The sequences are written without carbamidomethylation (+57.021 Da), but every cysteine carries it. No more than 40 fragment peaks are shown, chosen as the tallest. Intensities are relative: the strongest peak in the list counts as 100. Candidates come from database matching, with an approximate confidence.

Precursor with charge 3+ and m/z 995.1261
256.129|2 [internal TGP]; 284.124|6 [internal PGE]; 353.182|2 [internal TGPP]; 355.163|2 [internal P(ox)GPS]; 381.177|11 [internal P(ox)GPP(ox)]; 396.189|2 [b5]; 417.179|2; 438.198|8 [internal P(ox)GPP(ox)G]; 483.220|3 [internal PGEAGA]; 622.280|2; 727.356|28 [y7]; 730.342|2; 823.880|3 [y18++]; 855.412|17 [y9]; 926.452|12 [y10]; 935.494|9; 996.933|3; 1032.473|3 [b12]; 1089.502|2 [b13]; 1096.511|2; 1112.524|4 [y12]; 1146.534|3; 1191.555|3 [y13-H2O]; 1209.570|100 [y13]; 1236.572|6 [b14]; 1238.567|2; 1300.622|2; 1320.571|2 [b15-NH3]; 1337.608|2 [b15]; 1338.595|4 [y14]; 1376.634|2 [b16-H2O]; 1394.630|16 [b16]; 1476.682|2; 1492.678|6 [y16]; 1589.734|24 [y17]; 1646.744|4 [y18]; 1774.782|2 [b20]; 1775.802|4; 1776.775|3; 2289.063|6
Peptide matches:
#1 GAP(ox)GPP(ox)GPSGPQGFTGPPGEPGEAGAP(ox)GPMGPR	0.25
#2 GAP(ox)GPP(ox)GPSGPQGFTGPPGEPGEAGAPGPM(ox)GPR	0.05
#3 another sequence or form	0.70
Localization is not certain.
Observed mass: 2982.356 Da

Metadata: Sampled organism(s): Danio rerio. The sample: material: regenerating mandible tissue. The enzyme used for digestion was trypsin. What were the spectra measured on? Q Exactive HF. These are deconvoluted peaks, so an ion of higher charge, the precursor included, can appear at its 1+ m/z.